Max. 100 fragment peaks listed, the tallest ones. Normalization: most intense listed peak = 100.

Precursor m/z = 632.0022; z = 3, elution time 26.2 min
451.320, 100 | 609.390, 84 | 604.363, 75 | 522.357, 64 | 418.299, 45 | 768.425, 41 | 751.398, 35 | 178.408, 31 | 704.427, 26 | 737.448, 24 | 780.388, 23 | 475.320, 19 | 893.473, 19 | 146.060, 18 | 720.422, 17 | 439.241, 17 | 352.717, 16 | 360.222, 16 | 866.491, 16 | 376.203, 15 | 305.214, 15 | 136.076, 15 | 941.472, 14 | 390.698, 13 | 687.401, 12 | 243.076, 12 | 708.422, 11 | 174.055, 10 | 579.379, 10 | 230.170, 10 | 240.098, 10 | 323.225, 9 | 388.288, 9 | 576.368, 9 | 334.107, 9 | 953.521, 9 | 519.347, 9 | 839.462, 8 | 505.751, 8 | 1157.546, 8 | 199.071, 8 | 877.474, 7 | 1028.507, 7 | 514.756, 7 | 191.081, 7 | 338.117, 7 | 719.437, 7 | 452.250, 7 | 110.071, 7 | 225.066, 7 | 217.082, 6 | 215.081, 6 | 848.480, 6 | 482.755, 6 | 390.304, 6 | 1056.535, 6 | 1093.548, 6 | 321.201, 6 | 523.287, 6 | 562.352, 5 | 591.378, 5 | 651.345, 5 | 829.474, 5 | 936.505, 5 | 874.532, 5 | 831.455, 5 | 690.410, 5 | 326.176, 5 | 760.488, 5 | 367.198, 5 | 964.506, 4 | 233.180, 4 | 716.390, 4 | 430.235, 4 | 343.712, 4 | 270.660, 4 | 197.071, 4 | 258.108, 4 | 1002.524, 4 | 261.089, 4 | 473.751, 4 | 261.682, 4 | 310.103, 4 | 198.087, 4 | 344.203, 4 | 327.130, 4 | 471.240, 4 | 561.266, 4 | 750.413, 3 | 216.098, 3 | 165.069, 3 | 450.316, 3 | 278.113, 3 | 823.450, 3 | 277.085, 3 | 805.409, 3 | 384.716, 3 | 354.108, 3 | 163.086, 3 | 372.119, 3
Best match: [TMTpro]-LGEM[Oxidation]W[Trp->Kynurenin]SEQSAK[TMTpro] (confidence 0.90)
Calculated monoisotopic mass: 1892.9799 Da
Bonds covered: 10 of 10
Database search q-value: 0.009
Protein match: High mobility group protein B2 (HMGB2, P26583)
Protein's organism: Homo sapiens
Neutral mass: 1892.985 Da
Residues whose order the peaks leave open: none
Ions assigned: 451.32 [y1], 522.36 [y2], 261.68 [y2 2+], 609.39 [y3], 737.45 [y4], 866.49 [y5], 953.52 [y6], 418.30 [b1], 475.32 [b2], 604.36 [b3], 751.40 [b4], 941.47 [b5], 1028.51 [b6], 1157.55 [b7], 591.38 [y3-H2O], 719.44 [y4-H2O], 720.42 [y4-NH3], 360.22 [y4-H2O 2+], 848.48 [y5-H2O], 936.51 [y6-NH3], 687.40 [b4-CH4SO], 877.47 [b5-CH4SO], 964.51 [b6-CH4SO], 1093.55 [b7-CH4SO], 390.30 [a1], 576.37 [a3], 198.09 [int QS-H2O], 199.07 [int SE-H2O], 216.10 [int QS], 217.08 [int SE], 240.10 [int EQ-H2O], 258.11 [int EQ], 277.09 [int EM[Oxidation]], 278.11 [int W[Trp->Kynurenin]S], 334.11 [int GEM[Oxidation]], 338.12 [int M[Oxidation]W[Trp->Kynurenin]], 305.21 [intact tag]

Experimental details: In terms of species, the sample is from Homo sapiens. Recorded for this sample: strain: HCT116; material: cell lysate; extract: soluble fraction after 48-58 °C heat gradient; multiplexed treatments: water control, O-acetyl-ADP-ribose, ADP-ribose, nicotinamide, NAD, AMP (1 mM each). Protease used: trypsin. For these measurements the instrument was Orbitrap Fusion Lumos and fragmentation was done by HCD.